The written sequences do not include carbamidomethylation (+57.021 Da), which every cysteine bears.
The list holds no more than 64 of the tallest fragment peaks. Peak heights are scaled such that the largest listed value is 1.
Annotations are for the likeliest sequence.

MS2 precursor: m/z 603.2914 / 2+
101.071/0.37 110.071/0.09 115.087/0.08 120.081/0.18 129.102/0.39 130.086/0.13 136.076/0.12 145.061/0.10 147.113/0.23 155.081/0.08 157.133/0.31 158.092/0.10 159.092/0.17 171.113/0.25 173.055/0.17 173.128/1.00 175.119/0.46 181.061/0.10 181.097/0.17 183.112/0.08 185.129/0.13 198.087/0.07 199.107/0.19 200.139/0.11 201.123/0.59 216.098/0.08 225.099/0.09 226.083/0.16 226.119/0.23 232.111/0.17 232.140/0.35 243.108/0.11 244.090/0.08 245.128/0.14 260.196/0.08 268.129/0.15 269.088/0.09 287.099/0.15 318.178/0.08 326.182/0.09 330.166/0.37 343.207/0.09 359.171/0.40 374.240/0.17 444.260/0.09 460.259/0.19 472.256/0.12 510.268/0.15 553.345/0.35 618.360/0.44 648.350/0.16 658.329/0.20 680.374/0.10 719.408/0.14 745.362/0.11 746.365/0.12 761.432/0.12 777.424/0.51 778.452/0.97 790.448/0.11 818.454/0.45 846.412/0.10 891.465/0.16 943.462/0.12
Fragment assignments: imm. F (120.081); y1-18 (129.102); y1-17 (130.086); a2 (145.061); y1 (147.113); b2 (173.055); y2 (260.196); b3-18 (269.088); b3 (287.099); y3 (374.240); y5 (618.360); y6 (719.408); y7 (790.448)
Interpretation: DGNEATPFNIK
Chance of being right: 90%
Lower-ranked matches: none
Mods: none
Chemical formula: C52H80N14O19
Theoretical neutral mass: 1204.5724 Da
Precursor error: -3.5 ppm
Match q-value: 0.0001
Protein: glycerol-3-phosphate dehydrogenase (NCU05454, F5HHQ6)
Residues: 285-295
Neutral mass: 1204.568 Da

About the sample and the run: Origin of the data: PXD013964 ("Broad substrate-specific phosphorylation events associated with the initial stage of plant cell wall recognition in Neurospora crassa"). Sample origin: Neurospora crassa. Conditions of this sample: strain: FGSC 2489; genotype: wild type; medium: Vogel's salts, pre-grown on 2% sucrose; treatment: glucomannodextrins; dose: 2 mM; time: 2 minute. The peptides come from proteins digested with trypsin. Analysis was carried out on Q Exactive.